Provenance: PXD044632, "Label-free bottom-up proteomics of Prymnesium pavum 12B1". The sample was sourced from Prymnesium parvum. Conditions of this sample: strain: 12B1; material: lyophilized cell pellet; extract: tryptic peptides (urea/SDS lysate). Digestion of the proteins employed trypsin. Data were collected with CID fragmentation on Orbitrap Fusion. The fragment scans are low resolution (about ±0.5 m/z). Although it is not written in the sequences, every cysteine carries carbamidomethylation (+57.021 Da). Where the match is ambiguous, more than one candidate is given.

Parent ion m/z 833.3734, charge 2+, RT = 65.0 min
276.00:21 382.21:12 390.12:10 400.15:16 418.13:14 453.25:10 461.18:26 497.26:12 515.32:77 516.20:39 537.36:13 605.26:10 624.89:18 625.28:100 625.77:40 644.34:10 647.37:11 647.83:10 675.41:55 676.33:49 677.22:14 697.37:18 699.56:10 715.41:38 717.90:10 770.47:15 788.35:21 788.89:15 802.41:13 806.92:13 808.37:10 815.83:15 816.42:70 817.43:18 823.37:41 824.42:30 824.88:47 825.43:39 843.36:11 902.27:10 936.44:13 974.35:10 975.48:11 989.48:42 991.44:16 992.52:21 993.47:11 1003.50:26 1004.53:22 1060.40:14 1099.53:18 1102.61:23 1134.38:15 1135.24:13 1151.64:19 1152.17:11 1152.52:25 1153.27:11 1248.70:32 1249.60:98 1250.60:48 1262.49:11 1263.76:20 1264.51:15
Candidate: CSGVCVTNICPGSVR, 99%
Elemental formula: C65H112N22O23S3
Error: -6.6 ppm
Share of listed intensity explained: 19%
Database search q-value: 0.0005
Taxon: Prymnesium parvum
Matched peaks: 515.32 y5 | 675.41 y6 | 1003.50 y9 | 1102.61 y10 | 788.35 y7 | 1151.64 b10 | 991.44 b9 | 770.47 y7-H2O | 1134.38 b10-NH3 | 418.13 y4 | 1262.49 y11 | 974.35 b9-NH3